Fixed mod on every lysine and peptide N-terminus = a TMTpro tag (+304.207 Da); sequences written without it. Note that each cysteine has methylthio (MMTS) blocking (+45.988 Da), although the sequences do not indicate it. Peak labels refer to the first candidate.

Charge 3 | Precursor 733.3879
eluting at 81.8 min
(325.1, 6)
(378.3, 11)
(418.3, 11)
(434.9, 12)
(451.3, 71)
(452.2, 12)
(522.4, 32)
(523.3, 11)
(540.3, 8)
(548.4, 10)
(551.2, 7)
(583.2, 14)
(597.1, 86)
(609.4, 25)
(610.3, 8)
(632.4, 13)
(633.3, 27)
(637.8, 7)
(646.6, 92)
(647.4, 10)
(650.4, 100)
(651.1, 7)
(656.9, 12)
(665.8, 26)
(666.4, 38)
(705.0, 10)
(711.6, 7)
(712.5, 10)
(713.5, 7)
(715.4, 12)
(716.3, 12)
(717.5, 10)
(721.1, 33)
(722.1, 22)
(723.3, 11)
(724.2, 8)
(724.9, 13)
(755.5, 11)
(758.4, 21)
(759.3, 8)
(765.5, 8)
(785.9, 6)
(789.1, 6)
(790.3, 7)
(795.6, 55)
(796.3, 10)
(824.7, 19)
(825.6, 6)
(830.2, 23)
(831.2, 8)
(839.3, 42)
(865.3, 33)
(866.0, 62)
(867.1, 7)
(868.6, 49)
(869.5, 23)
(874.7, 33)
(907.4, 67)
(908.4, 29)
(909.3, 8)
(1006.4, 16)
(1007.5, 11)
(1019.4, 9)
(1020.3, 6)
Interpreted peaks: y1 +K at 451.3 | y2 +A at 522.4 | y3 +S at 609.4 | y4 +C at 758.4 | y5 +C at 907.4 | y6 +V at 1006.4 | y9++ +PNL at 665.8 | b4 at 755.5 | b4++ at 378.3 | b5 +L at 868.6 | b5++ at 434.9 | b7++ +PN at 540.3 | b8++ +L at 597.1 | b9++ +V at 646.6 | b10++ +C at 721.1 | b11++ +C at 795.6 | b12++ +S at 839.3 | b13++ +A at 874.7 | y7-H2O++ at 551.2 | y9-H2O++ at 656.9 | y1 iso1 at 452.2 | y2 iso1 at 523.3 | y3 iso1 at 610.3 | y4 iso1 at 759.3 | b5 iso1 at 869.5 | y5 iso1 at 908.4 | y6 iso1 at 1007.5
Proposed sequence: AHEILPNLVCCSAK (secure, 99%)
Formula: C82[13C]14H162N20[15N]4O25S4; Calculated mass: 2197.1377 Da; Precursor error: +1.9 ppm; Matched intensity: 58%; Backbone bonds with an ion: 9 of 13; Neutral mass: 2197.142 Da; Order not fixed by the main ion series: A1-I4, P6-N7

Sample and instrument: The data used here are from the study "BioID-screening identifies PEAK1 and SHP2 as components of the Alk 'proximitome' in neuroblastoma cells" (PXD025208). In terms of species, the sample is from Homo sapiens. Recorded for this sample: strain: neuroblastoma cell line expressing inducible ALK-BirA*; material: cells; extract: streptavidin pull-down of biotinylated proteins. The digesting enzyme was trypsin. Instrument: Orbitrap Fusion Lumos; fragmentation: CID. Fragment m/z values are accurate only to about 0.5.